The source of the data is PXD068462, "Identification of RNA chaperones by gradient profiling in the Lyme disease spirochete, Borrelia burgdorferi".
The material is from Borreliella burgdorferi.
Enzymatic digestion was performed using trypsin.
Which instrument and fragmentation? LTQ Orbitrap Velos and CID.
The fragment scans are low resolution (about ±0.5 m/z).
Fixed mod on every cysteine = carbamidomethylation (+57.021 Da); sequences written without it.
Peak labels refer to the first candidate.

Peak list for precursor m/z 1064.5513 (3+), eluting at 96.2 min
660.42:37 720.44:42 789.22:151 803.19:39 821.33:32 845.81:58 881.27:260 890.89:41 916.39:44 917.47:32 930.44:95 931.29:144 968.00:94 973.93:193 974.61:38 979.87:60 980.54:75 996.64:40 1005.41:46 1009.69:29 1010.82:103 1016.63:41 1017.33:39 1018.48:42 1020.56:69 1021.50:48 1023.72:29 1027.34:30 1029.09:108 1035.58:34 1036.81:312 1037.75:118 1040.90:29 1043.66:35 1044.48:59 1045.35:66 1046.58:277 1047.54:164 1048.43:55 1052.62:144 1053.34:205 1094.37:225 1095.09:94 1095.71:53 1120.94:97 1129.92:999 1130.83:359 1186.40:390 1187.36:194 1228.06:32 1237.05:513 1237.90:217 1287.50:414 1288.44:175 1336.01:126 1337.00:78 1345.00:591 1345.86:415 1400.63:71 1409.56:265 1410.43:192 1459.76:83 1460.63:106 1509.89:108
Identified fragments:
b7 720.44
y15^2+ 789.22
b8 821.33
y16^2+ 845.81
y17^2+ 881.27
y18^2+ 930.44
b10 1005.41
y20^2+ or b21^2+ 1036.81
y21^2+ 1094.37
y22^2+ 1129.92
y23^2+ 1186.40
y24^2+ 1237.05
y25^2+ 1287.50
y26^2+ 1345.00
y27^2+ 1409.56
y28^2+ 1459.76
Possible identities:
1. SGETEDTTIADLVVALGTGQIKTGSLSRTDR	fairly high, 90%
Modifications: none
Elemental formula: C132H227N39O52
Monoisotopic mass: 3190.6317 Da
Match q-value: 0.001
Species: Borreliella burgdorferi
Measured neutral mass: 3190.632 Da